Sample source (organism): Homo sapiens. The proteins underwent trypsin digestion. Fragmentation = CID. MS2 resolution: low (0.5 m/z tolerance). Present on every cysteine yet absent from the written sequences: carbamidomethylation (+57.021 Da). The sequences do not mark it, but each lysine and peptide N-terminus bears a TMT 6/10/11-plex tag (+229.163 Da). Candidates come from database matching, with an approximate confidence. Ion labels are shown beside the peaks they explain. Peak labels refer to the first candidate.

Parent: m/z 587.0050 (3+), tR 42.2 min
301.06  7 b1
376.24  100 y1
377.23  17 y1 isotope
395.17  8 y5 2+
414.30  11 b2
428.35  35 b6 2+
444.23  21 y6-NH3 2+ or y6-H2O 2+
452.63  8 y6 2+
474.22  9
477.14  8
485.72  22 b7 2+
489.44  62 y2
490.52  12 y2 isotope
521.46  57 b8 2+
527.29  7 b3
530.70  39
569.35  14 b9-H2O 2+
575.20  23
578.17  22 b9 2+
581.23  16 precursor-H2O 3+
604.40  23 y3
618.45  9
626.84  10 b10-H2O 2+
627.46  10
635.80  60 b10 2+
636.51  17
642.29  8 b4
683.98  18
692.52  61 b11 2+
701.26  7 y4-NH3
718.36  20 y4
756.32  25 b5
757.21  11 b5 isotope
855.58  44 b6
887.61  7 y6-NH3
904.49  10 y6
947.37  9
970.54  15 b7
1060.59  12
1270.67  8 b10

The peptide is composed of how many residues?
Peptide length = 12 residues.

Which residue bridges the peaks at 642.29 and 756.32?
The spacing comes out at 114.03. That corresponds to asparagine (N), residue mass 114.04.

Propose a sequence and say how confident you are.
ALLDNVDANDLK
Reliability: 0.99